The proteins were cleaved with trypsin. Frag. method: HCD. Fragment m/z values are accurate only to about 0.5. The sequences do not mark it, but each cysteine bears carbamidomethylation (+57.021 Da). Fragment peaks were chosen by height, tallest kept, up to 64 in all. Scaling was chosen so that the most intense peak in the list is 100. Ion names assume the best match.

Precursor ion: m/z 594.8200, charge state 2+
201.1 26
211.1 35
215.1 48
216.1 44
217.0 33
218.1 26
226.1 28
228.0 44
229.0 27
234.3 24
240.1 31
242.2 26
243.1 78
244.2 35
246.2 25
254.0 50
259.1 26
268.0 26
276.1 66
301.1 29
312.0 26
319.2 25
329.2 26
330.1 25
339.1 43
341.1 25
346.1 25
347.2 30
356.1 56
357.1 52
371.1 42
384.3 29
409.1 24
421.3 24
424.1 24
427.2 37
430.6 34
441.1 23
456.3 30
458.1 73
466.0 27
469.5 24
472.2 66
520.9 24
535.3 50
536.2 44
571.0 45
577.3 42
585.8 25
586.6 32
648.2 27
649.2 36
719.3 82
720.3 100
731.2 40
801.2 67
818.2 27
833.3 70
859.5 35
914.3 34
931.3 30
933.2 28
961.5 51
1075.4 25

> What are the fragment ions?
- y7, 719.3
- y9, 931.3
- b5, 571.0
- y2-18, 226.1
- a3, 329.2
- b3-18 or y3-18, 339.1
- precursor-18^2+, 585.8

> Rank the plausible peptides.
{"QEVITGGM(ox)IPK": "90%"}

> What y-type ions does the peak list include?
y7 and y9.